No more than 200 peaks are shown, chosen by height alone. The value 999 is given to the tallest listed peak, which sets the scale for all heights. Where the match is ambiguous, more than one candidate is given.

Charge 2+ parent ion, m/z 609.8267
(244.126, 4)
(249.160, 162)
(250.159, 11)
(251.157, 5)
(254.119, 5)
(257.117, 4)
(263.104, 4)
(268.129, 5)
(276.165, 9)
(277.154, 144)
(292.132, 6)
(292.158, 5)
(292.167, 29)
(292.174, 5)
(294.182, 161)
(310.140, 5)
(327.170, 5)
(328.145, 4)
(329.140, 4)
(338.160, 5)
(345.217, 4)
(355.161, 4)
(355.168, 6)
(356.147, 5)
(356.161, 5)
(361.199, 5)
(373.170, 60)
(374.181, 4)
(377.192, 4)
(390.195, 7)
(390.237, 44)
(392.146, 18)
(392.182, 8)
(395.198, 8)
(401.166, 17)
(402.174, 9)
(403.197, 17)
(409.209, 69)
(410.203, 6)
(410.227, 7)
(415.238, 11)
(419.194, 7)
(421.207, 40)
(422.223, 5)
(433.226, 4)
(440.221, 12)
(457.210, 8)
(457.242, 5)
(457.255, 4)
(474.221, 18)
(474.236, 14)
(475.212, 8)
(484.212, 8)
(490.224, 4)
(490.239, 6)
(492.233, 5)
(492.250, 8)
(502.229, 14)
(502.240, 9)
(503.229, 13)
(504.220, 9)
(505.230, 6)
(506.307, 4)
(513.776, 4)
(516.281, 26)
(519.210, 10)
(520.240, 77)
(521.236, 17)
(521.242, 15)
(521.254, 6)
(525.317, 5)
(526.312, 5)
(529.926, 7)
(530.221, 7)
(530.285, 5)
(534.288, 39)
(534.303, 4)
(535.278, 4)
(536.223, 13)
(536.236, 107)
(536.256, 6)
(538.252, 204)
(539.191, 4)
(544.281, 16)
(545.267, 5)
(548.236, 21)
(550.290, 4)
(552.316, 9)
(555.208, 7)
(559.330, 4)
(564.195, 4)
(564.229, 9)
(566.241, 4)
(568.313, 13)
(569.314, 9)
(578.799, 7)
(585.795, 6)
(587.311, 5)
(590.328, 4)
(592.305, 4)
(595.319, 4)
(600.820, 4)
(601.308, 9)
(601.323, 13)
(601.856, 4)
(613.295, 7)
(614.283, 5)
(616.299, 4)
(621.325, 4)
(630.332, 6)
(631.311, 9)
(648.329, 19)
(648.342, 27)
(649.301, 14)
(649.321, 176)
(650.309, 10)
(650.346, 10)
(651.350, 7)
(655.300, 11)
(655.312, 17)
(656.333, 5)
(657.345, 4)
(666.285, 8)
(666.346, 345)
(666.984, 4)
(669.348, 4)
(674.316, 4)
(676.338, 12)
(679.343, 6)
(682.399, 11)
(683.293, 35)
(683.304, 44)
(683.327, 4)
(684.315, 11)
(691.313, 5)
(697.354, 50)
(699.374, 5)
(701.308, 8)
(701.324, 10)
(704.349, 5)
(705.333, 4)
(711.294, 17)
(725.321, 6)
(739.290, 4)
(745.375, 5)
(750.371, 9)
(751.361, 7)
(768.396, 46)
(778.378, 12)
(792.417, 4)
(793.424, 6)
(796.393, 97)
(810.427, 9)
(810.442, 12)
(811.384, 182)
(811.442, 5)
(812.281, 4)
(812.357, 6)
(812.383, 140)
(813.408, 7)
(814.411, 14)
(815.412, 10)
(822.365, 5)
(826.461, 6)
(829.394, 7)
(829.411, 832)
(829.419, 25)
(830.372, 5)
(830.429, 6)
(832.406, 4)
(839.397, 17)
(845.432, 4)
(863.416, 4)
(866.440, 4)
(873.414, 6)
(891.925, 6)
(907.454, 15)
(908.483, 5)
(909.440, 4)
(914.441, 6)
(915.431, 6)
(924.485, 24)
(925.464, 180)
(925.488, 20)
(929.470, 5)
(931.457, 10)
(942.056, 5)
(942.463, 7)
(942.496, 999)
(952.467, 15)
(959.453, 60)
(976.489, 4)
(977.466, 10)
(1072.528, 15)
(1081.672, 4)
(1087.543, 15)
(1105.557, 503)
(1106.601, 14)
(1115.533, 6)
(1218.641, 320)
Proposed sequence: IYLYKEDFK (firm, 99%)
PTMs: none | Molecular formula: C60H87N11O16 | Precursor error: +4.6 ppm | Intensity explained: 72% | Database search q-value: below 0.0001 | Protein match: DUF3276 family protein (D1631_17570, A0A3M7TJG7) | Organism: Chryseobacterium nematophagum | Order taken from the database: none
Matched peaks:
249.160: a_2
263.104: int DF
277.154: b_2
292.167: int YK
294.182: y_2
355.161: int KED-H2O
373.170: int KED
390.237: b_3
392.146: int EDF
392.182: y_3-NH3
403.197: int YKE-H2O
409.209: y_3
421.207: int YKE
440.221: int YLY
520.240: y_4-H2O
521.242: y_4-H2O isotope
536.236: int YKED
538.252: y_4
544.281: y_8-H2O++
568.313: int YLYK
569.314: int YLYK isotope
600.820: prec-H2O++
601.308: prec-NH3++
648.329: y_5-H2O
649.321: y_5-NH3
666.346: y_5
810.442: b_6
811.442: b_6 isotope
829.411: y_6
907.454: b_7-H2O
924.485: y_7-H2O
925.464: b_7
925.488: y_7-H2O isotope
942.496: y_7
1072.528: b_8
1087.543: y_8-H2O
1105.557: y_8
1218.641: prec

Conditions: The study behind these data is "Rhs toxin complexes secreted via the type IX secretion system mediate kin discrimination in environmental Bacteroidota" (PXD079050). The sample was sourced from Chryseobacterium nematophagum. Experimental condition: material: culture supernatant (secreted proteins); time: overnight culture; extract: TCA precipitation. The digesting enzyme was trypsin. Acquisition was done on timsTOF HT.